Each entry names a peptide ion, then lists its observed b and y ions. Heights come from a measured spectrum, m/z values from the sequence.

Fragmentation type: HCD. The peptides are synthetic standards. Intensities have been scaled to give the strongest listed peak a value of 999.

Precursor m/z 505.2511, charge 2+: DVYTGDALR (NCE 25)
175.119	60	y1
215.103	300	b2
288.203	10	y2
359.240	50	y3
378.166	90	b3
398.203	270	y7++
474.267	50	y4
479.214	50	b4
531.289	509	y5
632.336	689	y6
795.400	999	y7

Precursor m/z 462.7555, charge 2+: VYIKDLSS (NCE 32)
106.050	420	y1
193.082	230	y2
263.139	509	b2
331.690	30	y6++
376.223	50	b3
421.193	40	y4
549.288	619	y5
619.345	120	b5
662.372	999	y6
732.429	100	b6
819.461	30	b7
825.435	320	y7

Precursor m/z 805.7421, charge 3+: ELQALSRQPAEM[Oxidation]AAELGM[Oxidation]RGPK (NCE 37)
147.113	136	y1
243.134	424	b2
244.166	257	y2
301.187	318	y3
331.176	91	y6++
371.193	666	b3
387.718	212	y7++
442.230	500	b4
452.239	121	y8++
457.288	212	y4
463.756	45	b8++
487.758	166	y9++
512.283	166	b9++
523.277	121	y10++
547.801	45	b10++
555.314	121	b5
596.794	45	y11++
604.324	151	y5
612.323	121	b11++
661.345	681	y6
685.840	45	b12++
721.359	45	b13++
745.361	151	y14++
774.429	545	y7
798.447	363	b7
877.941	45	b16++
887.440	121	y16++
903.472	530	y8
926.505	575	b8
930.956	212	y17++
974.509	469	y9
987.498	151	y18++
1023.558	999	b9
1045.546	318	y10
1087.046	121	y20++
1094.595	257	b10
1192.581	45	y11
1223.638	303	b11
1489.714	45	y14

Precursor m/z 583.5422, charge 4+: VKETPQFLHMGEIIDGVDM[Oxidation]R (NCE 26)
175.119	20	y1
228.171	30	b2
268.628	20	y4++
297.139	30	y5++
322.154	110	y2
354.653	80	y6++
411.195	30	y7++
437.181	320	y3
458.261	20	b4
536.250	60	y4
593.271	240	y5
699.348	619	b12++
708.298	519	y6
755.890	999	b13++
812.432	110	b14++
821.382	30	y7
869.945	50	b15++
898.456	110	b16++

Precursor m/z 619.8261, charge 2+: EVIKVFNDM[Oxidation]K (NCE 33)
147.113	260	y1
229.118	999	b2
294.148	659	y2
342.202	160	b3
409.175	120	y3
449.229	240	y7++
470.297	90	b4
505.771	130	y8++
523.218	200	y4
555.305	50	y9++
569.366	260	b5
670.286	539	y5
716.434	70	b6
769.355	629	y6
897.450	480	y7
945.504	190	b8
1010.534	210	y8
1092.539	20	b9

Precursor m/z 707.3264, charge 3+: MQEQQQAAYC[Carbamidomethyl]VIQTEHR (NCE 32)
175.119	300	y1
260.106	919	b2
271.638	10	y4++
312.178	440	y2
335.667	40	y5++
389.149	280	b3
392.209	120	y6++
441.220	200	y3
441.743	40	y7++
517.208	130	b4
521.759	150	y8++
542.268	569	y4
603.290	170	y9++
638.809	140	y10++
645.266	100	b5
670.327	969	y5
674.327	160	y11++
738.357	110	y12++
773.325	90	b6
783.411	999	y6
802.386	100	y13++
844.362	100	b7
866.415	60	y14++
882.479	519	y7
915.399	180	b8
930.937	190	y15++
1042.510	599	y8
1078.462	60	b9
1205.573	430	y9
1238.493	20	b10
1276.610	300	y10
1347.647	200	y11
1475.706	60	y12
1603.765	20	y13

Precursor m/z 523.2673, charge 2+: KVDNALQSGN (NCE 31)
133.061	999	y1
190.082	390	y2
228.171	40	b2
277.114	460	y3
321.184	80	b6++
343.198	80	b3
385.214	120	b7++
405.173	170	y4
428.730	60	b8++
457.241	80	b4
518.257	70	y5
528.278	370	b5
641.362	619	b6
769.420	589	b7
856.452	290	b8
913.474	320	b9

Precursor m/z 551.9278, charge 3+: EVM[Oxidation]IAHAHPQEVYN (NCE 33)
133.061	999	y1
229.118	60	b2
296.124	150	y2
376.154	120	b3
453.219	20	b8++
489.238	20	b4
501.745	20	b9++
560.275	20	b5
565.774	210	b10++
630.296	689	b11++
679.830	240	b12++
697.334	30	b6
761.361	10	b13++
768.371	40	b7
905.430	150	b8
1130.541	20	b10
1259.584	10	b11

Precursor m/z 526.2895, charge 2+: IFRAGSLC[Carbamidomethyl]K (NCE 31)
147.113	410	y1
261.160	50	b2
307.143	529	y2
316.679	20	b6++
373.221	40	b7++
396.213	10	y7++
417.261	110	b3
420.228	40	y3
453.237	20	b8++
469.747	140	y8++
488.298	10	b4
507.260	10	y4
545.319	40	b5
564.281	40	y5
632.352	290	b6
635.318	120	y6
745.436	999	b7
791.419	100	y7
905.466	480	b8
938.488	120	y8

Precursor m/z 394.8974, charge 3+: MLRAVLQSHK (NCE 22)
147.113	97	y1
250.135	64	y4++
284.172	64	y2
286.173	226	b5++
306.677	193	y5++
342.715	97	b6++
371.204	290	y3
406.744	64	b7++
469.780	290	y8++
472.270	97	b4
499.262	516	y4
518.790	64	b9++
526.322	999	y9++
571.338	677	b5
612.346	290	y5
684.423	193	b6